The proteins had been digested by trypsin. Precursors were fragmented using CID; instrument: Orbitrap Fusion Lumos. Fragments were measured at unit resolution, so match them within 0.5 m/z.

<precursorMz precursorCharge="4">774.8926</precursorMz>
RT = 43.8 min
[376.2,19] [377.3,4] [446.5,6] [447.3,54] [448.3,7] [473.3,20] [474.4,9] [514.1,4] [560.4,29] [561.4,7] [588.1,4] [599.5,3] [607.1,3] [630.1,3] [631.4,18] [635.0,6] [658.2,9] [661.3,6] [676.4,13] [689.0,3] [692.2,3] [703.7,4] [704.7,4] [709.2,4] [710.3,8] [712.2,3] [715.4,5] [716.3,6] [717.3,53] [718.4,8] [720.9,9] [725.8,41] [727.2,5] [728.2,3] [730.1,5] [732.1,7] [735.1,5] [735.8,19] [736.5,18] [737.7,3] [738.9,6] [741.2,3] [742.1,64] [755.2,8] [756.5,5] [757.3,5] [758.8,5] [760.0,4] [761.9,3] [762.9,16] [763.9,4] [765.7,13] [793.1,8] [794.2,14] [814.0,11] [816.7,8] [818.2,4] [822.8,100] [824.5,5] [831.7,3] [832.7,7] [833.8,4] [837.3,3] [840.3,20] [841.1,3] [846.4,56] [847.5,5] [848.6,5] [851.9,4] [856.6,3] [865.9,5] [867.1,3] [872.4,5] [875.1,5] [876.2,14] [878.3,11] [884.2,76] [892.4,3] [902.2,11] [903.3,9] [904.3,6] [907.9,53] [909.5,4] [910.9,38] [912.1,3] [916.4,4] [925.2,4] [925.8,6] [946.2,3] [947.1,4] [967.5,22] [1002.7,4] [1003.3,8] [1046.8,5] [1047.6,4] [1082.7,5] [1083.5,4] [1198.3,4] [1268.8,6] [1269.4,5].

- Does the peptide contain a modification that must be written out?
  Yes. On the peptide: a TMT 6/10/11-plex tag on the N-terminus, a TMT 6/10/11-plex tag on K8, phosphorylation on T9, carbamidomethylation on C14 and a TMT 6/10/11-plex tag on K23.

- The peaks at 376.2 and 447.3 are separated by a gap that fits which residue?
  Delta = 71.1; match: alanine (A) (residue mass 71.0).

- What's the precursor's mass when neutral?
  (m/z − 1.00728) × 4 = 3095.541 Da.

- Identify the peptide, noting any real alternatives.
  * (+229.16)-SEAAEPPK(+229.16)T(+79.97)PPSSC(+57.02)DSTNAAIAK(+229.16) - strong

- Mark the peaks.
  376.2 -> y(1); 447.3 -> y(2); 560.4 -> y(3); 631.4 -> y(4); 794.2 -> y(18)+++; 717.3 -> b(5); 725.8 -> b(9)++; 822.8 -> b(11)++; 909.5 -> b(13)++; 676.4 -> b(9)-H3PO4++; 377.3 -> y(1) 13C; 448.3 -> y(2) 13C; 561.4 -> y(3) 13C; 718.4 -> b(5) 13C

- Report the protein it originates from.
  N-lysine methyltransferase KMT5A (KMT5A, Q9NQR1), residues 173 to 195.

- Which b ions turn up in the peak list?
  b5, b9, b11 and b13.

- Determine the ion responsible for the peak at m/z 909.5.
  The signal at m/z 909.5 corresponds to b(13)++, namely the first 13 residues (SEAAEPPKTPPSS), charge 2+.